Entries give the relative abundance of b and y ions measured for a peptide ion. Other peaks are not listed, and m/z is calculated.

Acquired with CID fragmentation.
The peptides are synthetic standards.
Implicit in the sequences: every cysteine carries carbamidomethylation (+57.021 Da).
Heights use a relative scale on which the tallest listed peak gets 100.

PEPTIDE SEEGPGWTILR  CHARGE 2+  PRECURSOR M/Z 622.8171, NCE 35
[175.119,1%] (y1)
[217.082,25%] (b2)
[288.203,16%] (y2)
[346.124,13%] (b3)
[373.221,1%] (y6 2+)
[401.287,18%] (y3)
[403.146,13%] (b4)
[421.748,18%] (y7 2+)
[450.259,8%] (y8 2+)
[500.199,1%] (b5)
[502.335,100%] (y4)
[514.780,62%] (y9 2+)
[557.220,4%] (b6)
[579.301,2%] (y10 2+)
[688.414,19%] (y5)
[743.299,27%] (b7)
[745.436,9%] (y6)
[842.488,76%] (y7)
[844.347,9%] (b8)
[899.510,69%] (y8)
[957.431,7%] (b9)
[1028.552,38%] (y9)
[1070.515,9%] (b10)
[1157.595,1%] (y10)

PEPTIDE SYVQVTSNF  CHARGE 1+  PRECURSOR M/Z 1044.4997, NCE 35
[350.171,9%] (b3)
[367.161,3%] (y3)
[468.209,10%] (y4)
[478.230,15%] (b4)
[567.277,32%] (y5)
[577.298,100%] (b5)
[678.346,73%] (b6)
[695.336,47%] (y6)
[765.378,44%] (b7)
[794.404,24%] (y7)
[879.421,84%] (b8)
[957.468,1%] (y8)

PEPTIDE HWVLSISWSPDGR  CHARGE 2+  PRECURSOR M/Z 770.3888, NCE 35
[232.140,7%] (y2)
[324.146,17%] (b2)
[347.167,4%] (y3)
[359.169,5%] (y6 2+)
[402.685,2%] (y7 2+)
[412.227,5%] (b7 2+)
[423.214,10%] (b3)
[444.220,13%] (y4)
[459.227,5%] (y8 2+)
[502.743,4%] (y9 2+)
[505.266,7%] (b8 2+)
[531.252,15%] (y5)
[536.298,8%] (b4)
[559.285,1%] (y10 2+)
[597.309,9%] (b10 2+)
[623.330,9%] (b5)
[654.822,100%] (b11 2+)
[683.333,7%] (b12 2+)
[701.859,14%] (y12 2+)
[717.331,83%] (y6)
[736.414,21%] (b6)
[804.363,27%] (y7)
[823.446,21%] (b7)
[917.448,13%] (y8)
[1004.480,24%] (y9)
[1009.525,8%] (b8)
[1096.557,10%] (b9)
[1117.564,24%] (y10)
[1193.610,2%] (b10)
[1216.632,36%] (y11)
[1308.637,11%] (b11)
[1365.659,7%] (b12)
[1402.711,5%] (y12)

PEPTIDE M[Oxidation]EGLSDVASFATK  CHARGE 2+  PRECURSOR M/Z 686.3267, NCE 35
[248.160,4%] (y2)
[277.085,20%] (b2)
[312.671,1%] (y6 2+)
[319.198,7%] (y3)
[334.107,26%] (b3)
[362.205,1%] (y7 2+)
[447.191,20%] (b4)
[463.235,1%] (y9 2+)
[466.266,11%] (y4)
[534.223,7%] (b5)
[548.288,1%] (y11 2+)
[553.298,22%] (y5)
[624.335,36%] (y6)
[649.250,9%] (b6)
[723.404,16%] (y7)
[748.318,9%] (b7)
[819.355,8%] (b8)
[838.430,31%] (y8)
[906.387,4%] (b9)
[925.463,100%] (y9)
[1038.547,15%] (y10)
[1053.456,5%] (b10)
[1095.568,42%] (y11)
[1124.493,4%] (b11)
[1224.611,2%] (y12)
[1225.541,3%] (b12)

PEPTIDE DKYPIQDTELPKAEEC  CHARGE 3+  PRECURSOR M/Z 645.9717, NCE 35
[244.129,4%] (b2)
[308.091,5%] (y2)
[309.168,1%] (b5 2+)
[367.163,15%] (y6 2+)
[373.198,2%] (b6 2+)
[407.193,5%] (b3)
[423.705,11%] (y7 2+)
[430.711,2%] (b7 2+)
[437.134,1%] (y3)
[481.235,10%] (b8 2+)
[488.226,1%] (y8 2+)
[504.245,1%] (b4)
[508.171,2%] (y4)
[545.756,17%] (b9 2+)
[596.264,5%] (y10 2+)
[602.298,55%] (b10 2+)
[617.329,10%] (b5)
[636.266,6%] (y5)
[660.293,3%] (y11 2+)
[714.872,3%] (b12 2+)
[716.835,3%] (y12 2+)
[733.319,97%] (y6)
[745.388,6%] (b6)
[750.391,7%] (b13 2+)
[765.361,8%] (y13 2+)
[814.912,48%] (b14 2+)
[846.403,25%] (y7)
[860.415,4%] (b7)
[879.433,100%] (b15 2+)
[910.940,1%] (y15 2+)
[961.463,4%] (b8)
[975.445,6%] (y8)
[1076.493,5%] (y9)
[1090.505,10%] (b9)
[1191.520,1%] (y10)
[1203.589,8%] (b10)
[1300.642,1%] (b11)
[1319.578,1%] (y11)